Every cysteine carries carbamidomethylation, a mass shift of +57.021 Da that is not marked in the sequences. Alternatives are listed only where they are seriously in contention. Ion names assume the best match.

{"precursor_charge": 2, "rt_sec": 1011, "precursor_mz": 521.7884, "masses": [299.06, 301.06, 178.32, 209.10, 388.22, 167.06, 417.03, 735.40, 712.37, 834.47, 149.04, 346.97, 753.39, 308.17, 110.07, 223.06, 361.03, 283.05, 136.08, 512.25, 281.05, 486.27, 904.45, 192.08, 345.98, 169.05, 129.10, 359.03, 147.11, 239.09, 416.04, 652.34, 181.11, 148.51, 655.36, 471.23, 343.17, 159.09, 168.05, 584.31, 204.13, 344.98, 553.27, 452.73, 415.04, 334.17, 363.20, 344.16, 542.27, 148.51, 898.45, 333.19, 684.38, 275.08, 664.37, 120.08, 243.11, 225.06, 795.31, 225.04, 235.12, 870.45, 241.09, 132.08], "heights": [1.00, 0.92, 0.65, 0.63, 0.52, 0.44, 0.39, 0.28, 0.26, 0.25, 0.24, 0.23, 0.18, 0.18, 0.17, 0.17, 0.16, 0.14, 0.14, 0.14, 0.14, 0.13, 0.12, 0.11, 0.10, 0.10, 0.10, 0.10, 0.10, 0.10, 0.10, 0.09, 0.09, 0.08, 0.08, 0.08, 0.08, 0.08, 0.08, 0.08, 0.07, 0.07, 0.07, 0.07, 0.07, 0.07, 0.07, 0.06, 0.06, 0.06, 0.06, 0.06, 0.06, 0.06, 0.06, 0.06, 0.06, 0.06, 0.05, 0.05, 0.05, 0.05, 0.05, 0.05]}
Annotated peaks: y1+ (147.11), y2+ (204.13), y4+ (388.22), y6+ (664.37), y7+ (735.40), y8+ (834.47), y9++ (486.27), b2+ (209.10), b3+ (308.17), b5+ (542.27), b6+ (655.36), y1-H2O+ (129.10), a2+ (181.11), VAY internal (334.17), immonium H (110.07), immonium Y (136.08)
Shortlist:
1. AHVAYIPSGK, 99%
Chemical formula: C48H75N13O13
Matched intensity: 28%
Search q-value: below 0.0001
Residues whose order the peaks leave open: P7-S8
Apparently also in the isolation window: RADQIQWK (2+), giving y2+ (333.19), b3+ (343.17), b4+ (471.23), b5+ (584.31), b6+ (712.37), b7+ (898.45)

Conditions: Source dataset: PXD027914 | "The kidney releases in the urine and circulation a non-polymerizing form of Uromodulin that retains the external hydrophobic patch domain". Recorded for this sample: organism: Homo sapiens; method: Orbitrap Fusion Lumos, trypsin digest, EThcD. Proteins were subjected to digestion with trypsin. Method used for fragmentation: HCD.